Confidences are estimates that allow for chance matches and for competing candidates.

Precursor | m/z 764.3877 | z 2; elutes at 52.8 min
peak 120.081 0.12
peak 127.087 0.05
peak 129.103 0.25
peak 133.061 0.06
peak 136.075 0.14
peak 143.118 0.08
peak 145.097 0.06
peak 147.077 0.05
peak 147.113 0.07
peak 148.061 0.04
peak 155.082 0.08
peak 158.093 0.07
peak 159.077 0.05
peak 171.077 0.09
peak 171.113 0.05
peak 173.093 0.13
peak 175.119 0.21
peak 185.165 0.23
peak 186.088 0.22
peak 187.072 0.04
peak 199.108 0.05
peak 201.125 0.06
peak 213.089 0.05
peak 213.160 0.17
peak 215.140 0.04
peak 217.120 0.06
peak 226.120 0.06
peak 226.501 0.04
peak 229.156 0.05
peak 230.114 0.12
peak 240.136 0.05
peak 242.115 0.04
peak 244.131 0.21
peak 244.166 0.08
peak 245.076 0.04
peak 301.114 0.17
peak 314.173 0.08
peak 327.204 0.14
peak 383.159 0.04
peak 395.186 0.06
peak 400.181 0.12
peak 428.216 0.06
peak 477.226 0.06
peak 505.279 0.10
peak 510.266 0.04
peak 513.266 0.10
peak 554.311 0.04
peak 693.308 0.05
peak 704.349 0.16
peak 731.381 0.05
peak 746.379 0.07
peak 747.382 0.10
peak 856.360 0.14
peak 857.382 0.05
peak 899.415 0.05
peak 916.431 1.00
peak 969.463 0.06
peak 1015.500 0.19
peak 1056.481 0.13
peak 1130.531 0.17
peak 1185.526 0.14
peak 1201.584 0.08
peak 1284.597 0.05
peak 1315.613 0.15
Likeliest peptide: IVNADVPDNLAAC[+57.0215]R (very high, 99%)
Modifications: carbamidomethylation on C13; Monoisotopic mass: 1526.7511 Da; Matched intensity: 50%; Residues whose order the peaks leave open: I1-V2, P7-D8, N9-L10, A11-C13
Explained peaks:
peak 120.081 0.12 unknown
peak 127.087 0.05 unknown
peak 129.103 0.25 unknown
peak 133.061 0.06 unknown
peak 136.075 0.14 unknown
peak 143.118 0.08 unknown
peak 145.097 0.06 unknown
peak 147.077 0.05 unknown
peak 147.113 0.07 unknown
peak 148.061 0.04 unknown
peak 155.082 0.08 unknown
peak 158.093 0.07 y1-NH3
peak 159.077 0.05 internal AD-CO
peak 171.077 0.09 unknown
peak 171.113 0.05 unknown
peak 173.093 0.13 unknown
peak 175.119 0.21 y1
peak 185.165 0.23 a2
peak 186.088 0.22 internal NA
peak 187.072 0.04 internal AD
peak 199.108 0.05 unknown
peak 201.125 0.06 unknown
peak 213.089 0.05 internal PD
peak 213.160 0.17 b2
peak 215.140 0.04 unknown
peak 217.120 0.06 unknown
peak 226.120 0.06 unknown
peak 226.501 0.04 unknown
peak 229.156 0.05 unknown
peak 230.114 0.12 unknown
peak 240.136 0.05 unknown
peak 242.115 0.04 unknown
peak 244.131 0.21 unknown
peak 244.166 0.08 unknown
peak 245.076 0.04 unknown
peak 301.114 0.17 internal NAD
peak 314.173 0.08 unknown
peak 327.204 0.14 b3
peak 383.159 0.04 unknown
peak 395.186 0.06 unknown
peak 400.181 0.12 internal VNAD
peak 428.216 0.06 unknown
peak 477.226 0.06 y4
peak 505.279 0.10 unknown
peak 510.266 0.04 unknown
peak 513.266 0.10 b5
peak 554.311 0.04 unknown
peak 693.308 0.05 unknown
peak 704.349 0.16 y6
peak 731.381 0.05 unknown
peak 746.379 0.07 unknown
peak 747.382 0.10 unknown
peak 856.360 0.14 unknown
peak 857.382 0.05 unknown
peak 899.415 0.05 y8-NH3
peak 916.431 1.00 y8
peak 969.463 0.06 unknown
peak 1015.500 0.19 y9
peak 1056.481 0.13 unknown
peak 1130.531 0.17 y10
peak 1185.526 0.14 unknown
peak 1201.584 0.08 y11
peak 1284.597 0.05 unknown
peak 1315.613 0.15 y12

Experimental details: Species: Sporothrix sp. Peptides were generated by digestion with trypsin. Mass spectrometer Orbitrap Exploris 480, fragmentation HCD.